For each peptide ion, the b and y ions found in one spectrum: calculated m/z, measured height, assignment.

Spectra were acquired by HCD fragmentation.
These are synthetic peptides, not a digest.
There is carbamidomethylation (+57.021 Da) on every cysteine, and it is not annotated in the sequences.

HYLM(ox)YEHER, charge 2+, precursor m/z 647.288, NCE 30
1. moz:175.119 relInt:0.31 label:y1
2. moz:301.130 relInt:1.00 label:b2
3. moz:414.214 relInt:0.07 label:b3
4. moz:441.220 relInt:0.10 label:y3
5. moz:561.249 relInt:0.07 label:b4
6. moz:570.263 relInt:0.08 label:y4
7. moz:578.758 relInt:0.13 label:y8^2
8. moz:733.326 relInt:0.13 label:y5
9. moz:853.355 relInt:0.08 label:b6
10. moz:880.362 relInt:0.27 label:y6
11. moz:993.446 relInt:0.63 label:y7
12. moz:1119.456 relInt:0.09 label:b8
13. moz:1156.509 relInt:0.29 label:y8

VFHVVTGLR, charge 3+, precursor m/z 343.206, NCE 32
1. moz:175.119 relInt:0.40 label:y1
2. moz:288.203 relInt:0.07 label:y2
3. moz:345.224 relInt:0.45 label:y3
4. moz:384.203 relInt:1.00 label:b3
5. moz:391.238 relInt:0.22 label:y7^2
6. moz:446.272 relInt:0.68 label:y4
7. moz:464.772 relInt:0.02 label:y8^2
8. moz:483.271 relInt:0.10 label:b4
9. moz:545.341 relInt:0.76 label:y5
10. moz:644.409 relInt:1.00 label:y6
11. moz:781.468 relInt:0.04 label:y7

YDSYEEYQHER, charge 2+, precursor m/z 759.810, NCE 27
1. moz:175.119 relInt:0.15 label:y1
2. moz:279.098 relInt:0.38 label:b2
3. moz:304.162 relInt:0.19 label:y2
4. moz:366.130 relInt:0.31 label:b3
5. moz:441.220 relInt:0.32 label:y3
6. moz:495.717 relInt:0.08 label:y7^2
7. moz:529.193 relInt:0.03 label:b4
8. moz:569.279 relInt:0.26 label:y4
9. moz:577.249 relInt:0.23 label:y8^2
10. moz:620.765 relInt:1.00 label:y9^2
11. moz:658.235 relInt:0.06 label:b5
12. moz:678.279 relInt:0.42 label:y10^2
13. moz:732.342 relInt:0.45 label:y5
14. moz:787.278 relInt:0.05 label:b6
15. moz:861.385 relInt:0.57 label:y6
16. moz:950.341 relInt:0.03 label:b7
17. moz:990.428 relInt:0.71 label:y7
18. moz:1078.400 relInt:0.03 label:b8
19. moz:1153.491 relInt:0.28 label:y8
20. moz:1215.459 relInt:0.05 label:b9
21. moz:1240.523 relInt:0.38 label:y9
22. moz:1344.501 relInt:0.06 label:b10
23. moz:1355.550 relInt:0.14 label:y10

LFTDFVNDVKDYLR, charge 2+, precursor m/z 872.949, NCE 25
1. moz:261.160 relInt:0.29 label:b2
2. moz:451.266 relInt:0.29 label:y3
3. moz:477.234 relInt:0.14 label:b4
4. moz:566.293 relInt:0.14 label:y4
5. moz:634.835 relInt:0.43 label:y10^2
6. moz:692.349 relInt:0.29 label:y11^2
7. moz:694.388 relInt:0.14 label:y5
8. moz:742.873 relInt:1.00 label:y12^2
9. moz:793.457 relInt:0.29 label:y6
10. moz:816.407 relInt:0.29 label:y13^2
11. moz:908.484 relInt:0.14 label:y7
12. moz:1022.527 relInt:0.57 label:y8
13. moz:1121.595 relInt:0.29 label:y9
14. moz:1268.663 relInt:0.14 label:y10
15. moz:1294.631 relInt:0.14 label:b11
16. moz:1484.738 relInt:0.29 label:y12